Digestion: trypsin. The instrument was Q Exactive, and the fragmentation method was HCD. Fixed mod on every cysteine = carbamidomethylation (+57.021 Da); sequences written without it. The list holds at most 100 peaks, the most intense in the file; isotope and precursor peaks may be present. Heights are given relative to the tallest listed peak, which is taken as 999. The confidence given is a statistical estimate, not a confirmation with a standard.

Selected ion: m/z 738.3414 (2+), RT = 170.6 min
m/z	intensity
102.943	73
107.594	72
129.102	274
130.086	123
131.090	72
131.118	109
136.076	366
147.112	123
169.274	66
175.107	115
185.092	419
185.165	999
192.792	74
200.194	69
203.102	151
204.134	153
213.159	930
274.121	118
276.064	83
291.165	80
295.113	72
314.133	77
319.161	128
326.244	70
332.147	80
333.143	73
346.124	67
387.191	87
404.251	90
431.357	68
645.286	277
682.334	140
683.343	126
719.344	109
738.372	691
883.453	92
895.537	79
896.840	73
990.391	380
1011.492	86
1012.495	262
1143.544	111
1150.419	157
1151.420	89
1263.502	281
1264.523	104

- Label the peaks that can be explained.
  147.11 -> y1 +K | 204.13 -> y2 +G | 319.16 -> y3 +D | 645.29 -> y5 +YY | 990.39 -> y8 +DTE | 1150.42 -> y9 +C | 1263.50 -> y10 +L | 213.16 -> b2 +LV | 326.24 -> b3 +L | 129.10 -> y1-H2O | 130.09 -> y1-NH3 | 185.17 -> a2 | 274.12 -> internal-LC | 276.06 -> internal-CD | 346.12 -> internal-DTE | 136.08 -> immonium Y | 1151.42 -> y9 isotope

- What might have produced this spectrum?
  LVLCDTEYYDGK
ID confidence: 0.99

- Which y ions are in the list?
  y1, y2, y3, y5, y8, y9 and y10.